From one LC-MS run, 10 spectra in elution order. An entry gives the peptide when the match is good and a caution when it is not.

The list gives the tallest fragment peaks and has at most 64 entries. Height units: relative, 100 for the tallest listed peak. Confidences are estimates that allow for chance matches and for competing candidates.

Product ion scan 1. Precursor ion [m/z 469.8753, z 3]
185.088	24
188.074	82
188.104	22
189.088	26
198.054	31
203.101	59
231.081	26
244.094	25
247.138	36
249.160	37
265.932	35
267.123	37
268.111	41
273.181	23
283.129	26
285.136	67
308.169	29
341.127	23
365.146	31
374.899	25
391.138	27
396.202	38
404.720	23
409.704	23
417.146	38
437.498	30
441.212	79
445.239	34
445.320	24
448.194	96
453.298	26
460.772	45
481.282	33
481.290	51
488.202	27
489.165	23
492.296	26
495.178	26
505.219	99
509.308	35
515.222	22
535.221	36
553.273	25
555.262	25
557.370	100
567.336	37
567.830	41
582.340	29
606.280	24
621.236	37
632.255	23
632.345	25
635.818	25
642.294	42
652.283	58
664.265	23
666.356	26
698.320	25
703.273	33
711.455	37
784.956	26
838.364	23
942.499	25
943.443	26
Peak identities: 505.219 = b4, 448.194 = b3, 441.212 = y3, 285.136 = b2, 652.283 = b5, 642.294 = y5, 267.123 = b2-H2O, 365.146 = int(SNY), 555.262 = y4
Likeliest peptide: FHYGFNSNYMK - 99%
Modifications: none
Chemical formula: C66H86N16O17S
Error: -2.6 ppm
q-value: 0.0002
Protein's organism: Rattus norvegicus
Measured neutral mass: 1406.604 Da

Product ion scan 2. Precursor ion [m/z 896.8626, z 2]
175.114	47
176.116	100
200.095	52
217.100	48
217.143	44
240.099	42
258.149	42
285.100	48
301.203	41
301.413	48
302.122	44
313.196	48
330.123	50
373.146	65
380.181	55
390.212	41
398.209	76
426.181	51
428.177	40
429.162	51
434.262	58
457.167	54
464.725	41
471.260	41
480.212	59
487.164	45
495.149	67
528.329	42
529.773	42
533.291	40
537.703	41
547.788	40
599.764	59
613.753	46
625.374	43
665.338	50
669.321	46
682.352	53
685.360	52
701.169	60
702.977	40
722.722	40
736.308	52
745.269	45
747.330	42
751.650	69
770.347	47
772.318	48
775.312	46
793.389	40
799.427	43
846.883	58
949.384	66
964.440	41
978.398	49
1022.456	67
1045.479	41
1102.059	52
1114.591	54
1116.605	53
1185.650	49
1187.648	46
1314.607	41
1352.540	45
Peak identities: 373.146 = b3, 736.308 = y7, 426.181 = y8++, 964.440 = y9
Likeliest peptide: WDAPDDELDNDSSSAR - 90%
Modifications: none
Chemical formula: C72H105N21O33
Error: -4.3 ppm
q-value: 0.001
Measured neutral mass: 1791.711 Da

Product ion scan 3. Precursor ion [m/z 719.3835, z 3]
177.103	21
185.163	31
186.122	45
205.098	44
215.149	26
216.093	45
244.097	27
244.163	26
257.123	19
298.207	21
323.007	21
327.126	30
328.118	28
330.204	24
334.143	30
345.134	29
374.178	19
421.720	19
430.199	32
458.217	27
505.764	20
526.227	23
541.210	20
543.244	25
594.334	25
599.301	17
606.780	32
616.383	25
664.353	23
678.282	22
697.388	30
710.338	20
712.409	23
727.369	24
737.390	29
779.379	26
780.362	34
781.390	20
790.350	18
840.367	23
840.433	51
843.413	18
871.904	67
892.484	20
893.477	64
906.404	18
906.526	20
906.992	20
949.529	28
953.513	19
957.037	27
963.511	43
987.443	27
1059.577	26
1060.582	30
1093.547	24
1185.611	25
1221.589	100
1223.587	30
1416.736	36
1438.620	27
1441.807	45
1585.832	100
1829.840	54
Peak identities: 1585.832 = y14, 216.093 = a2, 327.126 = b3-H2O, 345.134 = b3, 328.118 = b3-NH3, 957.037 = y17++, 244.097 = b2, 458.217 = b4, 244.163 = y2, 906.526 = y16++, 953.513 = b9-NH3
Likeliest peptide: NETIILANTENTELKDLPK - 90%
Modifications: none
Chemical formula: C93H158N24O34
Error: -4.0 ppm
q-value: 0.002
Protein's organism: Rattus norvegicus
Measured neutral mass: 2155.129 Da

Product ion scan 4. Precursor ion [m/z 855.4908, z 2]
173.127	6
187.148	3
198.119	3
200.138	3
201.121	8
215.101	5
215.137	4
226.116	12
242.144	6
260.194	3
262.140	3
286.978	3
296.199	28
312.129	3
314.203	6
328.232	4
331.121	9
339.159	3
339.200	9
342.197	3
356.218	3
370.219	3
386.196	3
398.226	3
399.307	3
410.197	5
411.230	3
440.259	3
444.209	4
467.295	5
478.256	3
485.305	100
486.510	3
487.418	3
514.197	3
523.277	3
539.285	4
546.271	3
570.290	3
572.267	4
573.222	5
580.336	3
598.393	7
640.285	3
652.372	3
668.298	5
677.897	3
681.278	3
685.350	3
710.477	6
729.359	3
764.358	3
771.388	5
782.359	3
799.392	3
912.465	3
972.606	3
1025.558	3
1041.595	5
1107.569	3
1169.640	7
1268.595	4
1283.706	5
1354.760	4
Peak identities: 485.305 = y4, 296.199 = b3-H2O, 226.116 = int(PQ), 339.200 = int(IPQ), 331.121 = int(SQD), 201.121 = b2, 1169.640 = y11, 598.393 = y5, 314.203 = b3, 173.127 = a2, 1041.595 = y9, 1283.706 = y12, 467.295 = y4-H2O, 215.137 = int(TI), 260.194 = y2, 652.372 = b7-NH3, 580.336 = b6-H2O, 342.197 = int(DLI)
Likeliest peptide: VTILNGASQDLIPQLK - 99%
Modifications: none
Chemical formula: C76H132N20O24
Error: -3.1 ppm
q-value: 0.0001
Protein's organism: Rattus norvegicus
Measured neutral mass: 1708.967 Da

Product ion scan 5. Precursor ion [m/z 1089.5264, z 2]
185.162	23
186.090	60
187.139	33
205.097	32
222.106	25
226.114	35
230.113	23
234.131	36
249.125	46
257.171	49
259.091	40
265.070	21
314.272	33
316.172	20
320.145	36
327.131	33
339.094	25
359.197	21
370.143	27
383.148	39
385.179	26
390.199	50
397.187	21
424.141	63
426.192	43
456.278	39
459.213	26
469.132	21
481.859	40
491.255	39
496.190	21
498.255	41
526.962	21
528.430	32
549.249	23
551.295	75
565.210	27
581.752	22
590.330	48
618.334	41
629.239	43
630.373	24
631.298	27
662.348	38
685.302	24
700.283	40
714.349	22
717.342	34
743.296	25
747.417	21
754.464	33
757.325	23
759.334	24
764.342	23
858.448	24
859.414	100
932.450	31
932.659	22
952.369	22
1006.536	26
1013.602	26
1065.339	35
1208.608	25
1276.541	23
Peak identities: 859.414 = y9, 205.097 = b2
Likeliest peptide: GFLNSSELSELAAGPDGEGSLK - 60%; or MTSFSRYTPEFREVGSQR - 10%
The fragments do not clearly separate these candidates.
Measured neutral mass: 2177.038 Da

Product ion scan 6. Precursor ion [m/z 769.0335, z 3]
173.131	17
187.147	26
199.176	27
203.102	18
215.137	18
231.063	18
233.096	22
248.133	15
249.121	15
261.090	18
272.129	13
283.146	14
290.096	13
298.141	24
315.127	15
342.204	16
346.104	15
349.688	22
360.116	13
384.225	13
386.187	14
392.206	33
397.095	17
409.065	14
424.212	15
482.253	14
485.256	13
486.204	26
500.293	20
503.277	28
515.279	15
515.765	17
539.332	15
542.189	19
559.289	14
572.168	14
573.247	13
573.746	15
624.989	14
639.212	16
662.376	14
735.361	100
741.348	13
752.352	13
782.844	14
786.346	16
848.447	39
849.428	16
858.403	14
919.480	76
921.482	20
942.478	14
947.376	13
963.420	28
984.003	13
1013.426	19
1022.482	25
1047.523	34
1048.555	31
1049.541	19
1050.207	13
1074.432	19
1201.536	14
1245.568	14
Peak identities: 735.361 = y7, 919.480 = y9, 848.447 = y8, 1047.523 = y10, 1074.432 = b9, 515.765 = y10-NH3++, 515.279 = y10-H2O++, 315.127 = int(DQA), 384.225 = int(ALQA), 290.096 = int(SDS)
Likeliest peptide: VEEEVMNDQALQALSDSLGTR - 90%
Modifications: none
Chemical formula: C94H157N27O38S
Error: -5.1 ppm
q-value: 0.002
Protein's organism: Rattus norvegicus
Measured neutral mass: 2304.079 Da

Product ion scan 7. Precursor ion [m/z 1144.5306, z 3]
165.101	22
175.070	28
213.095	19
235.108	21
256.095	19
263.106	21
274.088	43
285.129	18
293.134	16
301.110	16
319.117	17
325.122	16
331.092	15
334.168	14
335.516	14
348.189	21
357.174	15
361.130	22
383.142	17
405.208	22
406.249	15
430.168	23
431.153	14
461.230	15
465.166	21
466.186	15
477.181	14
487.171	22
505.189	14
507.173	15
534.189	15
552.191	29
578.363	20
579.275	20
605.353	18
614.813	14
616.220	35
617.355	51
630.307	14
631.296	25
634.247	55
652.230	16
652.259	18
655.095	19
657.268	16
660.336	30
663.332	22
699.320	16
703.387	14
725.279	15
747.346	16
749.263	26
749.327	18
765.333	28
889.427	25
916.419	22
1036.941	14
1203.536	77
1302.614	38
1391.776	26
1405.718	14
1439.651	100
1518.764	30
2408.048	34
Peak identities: 1439.651 = y12, 1203.536 = y10, 634.247 = b7-H2O, 1302.614 = y11, 765.333 = b8, 889.427 = y7, 361.130 = b4, 487.171 = b6-H2O, 663.332 = y5, 256.095 = b3-H2O, 652.259 = b7, 505.189 = b6
Likeliest peptide: DASSSGFLPSFQHFATQAIHVGQEPEQWSSR - 90%
Modifications: none
Chemical formula: C152H219N43O49
Error: -7.8 ppm
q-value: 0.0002
Protein's organism: Rattus norvegicus
Measured neutral mass: 3430.570 Da

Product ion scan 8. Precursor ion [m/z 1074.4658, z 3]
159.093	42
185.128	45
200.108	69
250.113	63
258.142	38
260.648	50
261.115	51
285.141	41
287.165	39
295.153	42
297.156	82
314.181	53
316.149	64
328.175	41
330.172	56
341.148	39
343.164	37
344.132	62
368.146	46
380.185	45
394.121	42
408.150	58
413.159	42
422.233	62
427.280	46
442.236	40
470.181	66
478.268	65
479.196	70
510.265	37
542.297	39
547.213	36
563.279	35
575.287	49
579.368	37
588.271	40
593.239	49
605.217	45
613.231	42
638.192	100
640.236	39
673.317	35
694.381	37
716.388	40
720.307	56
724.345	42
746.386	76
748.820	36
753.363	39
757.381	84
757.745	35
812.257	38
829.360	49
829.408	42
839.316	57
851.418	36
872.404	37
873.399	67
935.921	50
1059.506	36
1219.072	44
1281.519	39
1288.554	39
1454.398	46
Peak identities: 638.192 = b5, 757.381 = y6, 159.093 = immonium W, 542.297 = y4, 872.404 = y7
Likeliest peptide: DEYDDLSDLTPAQQETLNDWDSQFTFK - 60%
Measured neutral mass: 3220.376 Da

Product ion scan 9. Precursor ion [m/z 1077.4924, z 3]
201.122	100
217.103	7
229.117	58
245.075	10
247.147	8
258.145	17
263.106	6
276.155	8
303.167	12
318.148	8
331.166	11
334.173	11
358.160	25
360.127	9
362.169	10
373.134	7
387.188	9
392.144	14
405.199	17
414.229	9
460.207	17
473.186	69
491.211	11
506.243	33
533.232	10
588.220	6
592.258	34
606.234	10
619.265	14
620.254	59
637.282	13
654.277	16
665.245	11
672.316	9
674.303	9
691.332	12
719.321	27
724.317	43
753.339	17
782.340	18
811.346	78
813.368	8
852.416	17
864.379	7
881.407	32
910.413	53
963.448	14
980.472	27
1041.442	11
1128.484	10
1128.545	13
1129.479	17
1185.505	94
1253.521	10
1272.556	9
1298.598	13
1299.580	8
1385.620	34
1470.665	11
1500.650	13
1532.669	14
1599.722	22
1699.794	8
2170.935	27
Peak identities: 201.122 = a2, 1185.505 = y11, 811.346 = y7, 473.186 = b4, 620.254 = b5, 229.117 = b2, 910.413 = y8, 724.317 = y6, 592.258 = a5, 1385.620 = y13, 506.243 = y4, 719.321 = b6, 358.160 = b3, 1599.722 = b15, 258.145 = y2-H2O, 405.199 = y3, 392.144 = int(EDF), 637.282 = y5, 1500.650 = b14, 1298.598 = y12, 491.211 = int(EDFV), 334.173 = int(VFS), 1128.484 = y10, 245.075 = int(ED), 362.169 = int(DFV), 387.188 = y3-H2O, 318.148 = int(SMV), 276.155 = y2
Likeliest peptide: DIEDFVQSSGEHGVVVFSLGSMVSSMTEEK - 99%
Modifications: none
Chemical formula: C138H216N34O51S2
Error: -7.5 ppm
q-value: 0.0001
Measured neutral mass: 3229.455 Da

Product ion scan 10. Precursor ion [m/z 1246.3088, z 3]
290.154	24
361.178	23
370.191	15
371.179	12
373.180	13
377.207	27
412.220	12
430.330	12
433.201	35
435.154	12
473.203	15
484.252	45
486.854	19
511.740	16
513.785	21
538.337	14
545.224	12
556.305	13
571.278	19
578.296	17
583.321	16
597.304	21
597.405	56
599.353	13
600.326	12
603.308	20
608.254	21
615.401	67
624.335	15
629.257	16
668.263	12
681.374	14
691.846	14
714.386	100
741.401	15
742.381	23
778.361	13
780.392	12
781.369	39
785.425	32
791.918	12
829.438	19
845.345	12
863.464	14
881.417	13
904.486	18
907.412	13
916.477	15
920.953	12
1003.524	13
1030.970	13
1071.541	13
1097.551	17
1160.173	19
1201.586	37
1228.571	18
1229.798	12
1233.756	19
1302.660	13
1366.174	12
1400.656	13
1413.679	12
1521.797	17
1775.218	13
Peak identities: 714.386 = y6, 484.252 = b4, 1201.586 = y13, 785.425 = y7, 1097.551 = b10, 583.321 = b5, 920.953 = y19-NH3++, 1413.679 = y15-NH3, 412.220 = int(PTNV)
Likeliest peptide: SPWLVGNELTVADVVLWSVLQQTGGSSGAAPTNVQR - 60%
Measured neutral mass: 3735.905 Da

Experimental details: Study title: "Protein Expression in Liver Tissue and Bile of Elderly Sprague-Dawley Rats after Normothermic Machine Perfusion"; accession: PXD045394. Origin (species): Rattus norvegicus. Sample conditions: strain: Sprague-Dawley; material: liver tissue. The digesting enzyme was trypsin. MS used: impact II.